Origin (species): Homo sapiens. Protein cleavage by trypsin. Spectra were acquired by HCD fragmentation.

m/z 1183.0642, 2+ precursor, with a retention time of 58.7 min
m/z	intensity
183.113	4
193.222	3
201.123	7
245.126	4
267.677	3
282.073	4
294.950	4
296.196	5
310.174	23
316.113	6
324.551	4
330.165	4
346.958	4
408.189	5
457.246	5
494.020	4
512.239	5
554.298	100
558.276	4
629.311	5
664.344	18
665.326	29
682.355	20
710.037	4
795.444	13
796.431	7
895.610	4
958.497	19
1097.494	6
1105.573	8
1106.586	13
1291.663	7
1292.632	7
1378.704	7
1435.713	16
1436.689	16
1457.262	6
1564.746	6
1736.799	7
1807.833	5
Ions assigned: 310.174 (y2 +YK), 457.246 (y3 +F), 554.298 (y4 +P), 682.355 (y5 +Q), 795.444 (y6 +I), 958.497 (y7 +Y), 1105.573 (y8 +F), 1291.663 (y9 +W), 1378.704 (y10 +S), 1435.713 (y11 +G), 1564.746 (y12 +E), 1736.799 (y14 +GN(+0.98)), 1807.833 (y15 +A), 201.123 (b2 +VT), 558.276 (b5 +LDE), 629.311 (b6 +A), 665.326 (y5-NH3), 183.113 (b2-H2O), 296.196 (b3-H2O), 245.126 (internal PF), 316.113 (internal DEA), 330.165 (internal TLD), 408.189 (internal PFY)
Call: VTLDEAGN(+0.98)EGSWFYIQPFYK - 50% / VTLDEAGNEGSWFYIQPFYK isolated at M+1 - 40%
The 1 Da shift has two readings: isotope or deamidation.
Organism: Homo sapiens